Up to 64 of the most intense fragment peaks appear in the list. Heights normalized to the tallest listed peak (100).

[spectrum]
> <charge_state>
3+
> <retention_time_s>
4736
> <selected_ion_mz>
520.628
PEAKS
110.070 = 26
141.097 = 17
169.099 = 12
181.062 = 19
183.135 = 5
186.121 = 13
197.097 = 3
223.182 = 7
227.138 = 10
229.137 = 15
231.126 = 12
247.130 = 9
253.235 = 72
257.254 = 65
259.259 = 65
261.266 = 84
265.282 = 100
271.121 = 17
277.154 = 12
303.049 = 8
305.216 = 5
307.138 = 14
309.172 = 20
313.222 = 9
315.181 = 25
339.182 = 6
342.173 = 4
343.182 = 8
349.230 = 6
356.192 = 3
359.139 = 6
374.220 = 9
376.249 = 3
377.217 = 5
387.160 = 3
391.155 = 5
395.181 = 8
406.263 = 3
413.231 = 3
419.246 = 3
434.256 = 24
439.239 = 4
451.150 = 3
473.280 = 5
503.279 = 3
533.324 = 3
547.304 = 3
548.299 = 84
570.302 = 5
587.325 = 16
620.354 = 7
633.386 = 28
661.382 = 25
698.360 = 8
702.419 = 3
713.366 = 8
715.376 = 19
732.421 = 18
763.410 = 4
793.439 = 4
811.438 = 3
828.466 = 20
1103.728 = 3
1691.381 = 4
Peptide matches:
- (+304.21)-ENLALQNVQAR 0.90
Mods: a TMTpro tag on the N-terminus
Chemical formula: C60[13C]7H115N19[15N]2O21
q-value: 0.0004
Protein: Glutamine-dependent NAD(+) synthetase (Nadsyn1, G3HQ62)
Protein positions: 477-487
Taxon: Cricetulus griseus
Peak identities: y4 = 473.28, y5 = 587.33, y6 = 715.38, y7 = 828.47, b1 = 434.26, b2 = 548.30, b3 = 661.38, b4 = 732.42, y5-17 = 570.30, y6-17 = 698.36, y7-17 = 811.44, a1 = 406.26, a3 = 633.39, LQN internal = 356.19, tag ion = 305.22

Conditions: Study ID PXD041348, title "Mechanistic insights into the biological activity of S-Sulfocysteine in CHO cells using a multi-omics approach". Sample: Cricetulus griseus. Conditions of this sample: run type: fraction series; strain: CHO-K1 GS; material: cells; extract: tryptic peptides, high pH reversed-phase fraction; fraction: fraction 2. Digestion was done with trypsin. Instrument used: timsTOF Pro.